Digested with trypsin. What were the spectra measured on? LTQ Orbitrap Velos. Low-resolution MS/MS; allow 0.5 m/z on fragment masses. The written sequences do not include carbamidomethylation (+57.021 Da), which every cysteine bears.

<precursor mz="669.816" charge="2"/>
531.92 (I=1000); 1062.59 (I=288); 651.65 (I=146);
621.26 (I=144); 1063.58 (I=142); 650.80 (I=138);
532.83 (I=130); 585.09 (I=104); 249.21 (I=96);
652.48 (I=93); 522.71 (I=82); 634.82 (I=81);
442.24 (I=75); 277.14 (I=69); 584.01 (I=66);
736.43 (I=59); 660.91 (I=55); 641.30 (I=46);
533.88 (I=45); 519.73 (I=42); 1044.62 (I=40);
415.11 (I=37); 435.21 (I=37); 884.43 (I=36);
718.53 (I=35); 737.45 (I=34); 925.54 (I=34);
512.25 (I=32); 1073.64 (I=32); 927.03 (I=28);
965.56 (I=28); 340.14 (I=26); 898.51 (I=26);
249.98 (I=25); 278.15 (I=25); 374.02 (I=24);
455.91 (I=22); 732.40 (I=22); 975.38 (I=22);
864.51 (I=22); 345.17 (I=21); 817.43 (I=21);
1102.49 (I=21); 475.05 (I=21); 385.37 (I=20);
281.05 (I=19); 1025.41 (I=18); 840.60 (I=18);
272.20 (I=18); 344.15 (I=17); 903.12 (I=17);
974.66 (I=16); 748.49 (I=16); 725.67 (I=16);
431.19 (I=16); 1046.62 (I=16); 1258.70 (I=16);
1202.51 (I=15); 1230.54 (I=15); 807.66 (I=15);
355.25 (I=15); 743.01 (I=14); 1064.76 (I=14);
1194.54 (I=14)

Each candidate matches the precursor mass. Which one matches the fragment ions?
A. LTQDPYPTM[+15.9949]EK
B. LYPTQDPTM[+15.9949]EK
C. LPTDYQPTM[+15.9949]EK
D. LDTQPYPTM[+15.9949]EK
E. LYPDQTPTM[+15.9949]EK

B fits best. A count of matched b and y ions gives 3 for A, 10 for B, 3 for C, 3 for D and 8 for E.

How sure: 0.99
Peak assignments: 249.21 a2, 277.14 b2, 522.71 y9-H2O++, 531.92 y9++, 621.26 y5, 660.91 parent-H2O++, 736.43 y6, 737.45 y6 M+1, 864.51 y7, 898.51 b8-H2O, 965.56 y8, 1044.62 y9-H2O, 1062.59 y9